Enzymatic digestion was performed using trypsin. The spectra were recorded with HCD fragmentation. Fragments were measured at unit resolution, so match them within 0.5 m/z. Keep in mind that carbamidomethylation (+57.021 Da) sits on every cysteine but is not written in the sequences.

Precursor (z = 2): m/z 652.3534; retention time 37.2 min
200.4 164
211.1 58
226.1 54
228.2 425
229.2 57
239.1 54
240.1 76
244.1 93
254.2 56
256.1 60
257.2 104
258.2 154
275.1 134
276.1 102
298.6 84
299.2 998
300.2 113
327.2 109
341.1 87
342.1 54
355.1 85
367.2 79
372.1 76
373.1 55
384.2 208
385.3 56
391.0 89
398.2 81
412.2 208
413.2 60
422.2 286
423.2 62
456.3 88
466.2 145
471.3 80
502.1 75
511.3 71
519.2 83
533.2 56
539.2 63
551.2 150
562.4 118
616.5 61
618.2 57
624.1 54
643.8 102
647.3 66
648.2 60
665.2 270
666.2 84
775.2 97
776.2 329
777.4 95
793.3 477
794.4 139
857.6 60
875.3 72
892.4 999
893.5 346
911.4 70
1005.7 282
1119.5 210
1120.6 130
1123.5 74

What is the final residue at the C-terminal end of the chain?
Lysine [K].

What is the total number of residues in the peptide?
11 amino acid residues.

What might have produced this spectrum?
ALNIVQNEFQK - 0.99

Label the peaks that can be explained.
257.2 = y2-H2O | 258.2 = y2-NH3 | 275.1 = y2 | 299.2 = b3 | 384.2 = a4 | 412.2 = b4 | 413.2 = b4 13C | 422.2 = y3 | 423.2 = y3 13C | 511.3 = b5 | 533.2 = y4-H2O | 551.2 = y4 | 647.3 = y5-H2O | 665.2 = y5 | 666.2 = y5 13C | 793.3 = y6 | 794.4 = y6 13C | 875.3 = y7-NH3 | 892.4 = y7 | 893.5 = y7 13C | 1119.5 = y9 | 1120.6 = y9 13C

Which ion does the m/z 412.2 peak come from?
Peak at m/z 412.2, assigned b4: the first 4 residues (ALNI), charge 1+.

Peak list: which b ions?
b3, b4 and b5.

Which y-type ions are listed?
y2, y3, y4, y5, y6, y7 and y9.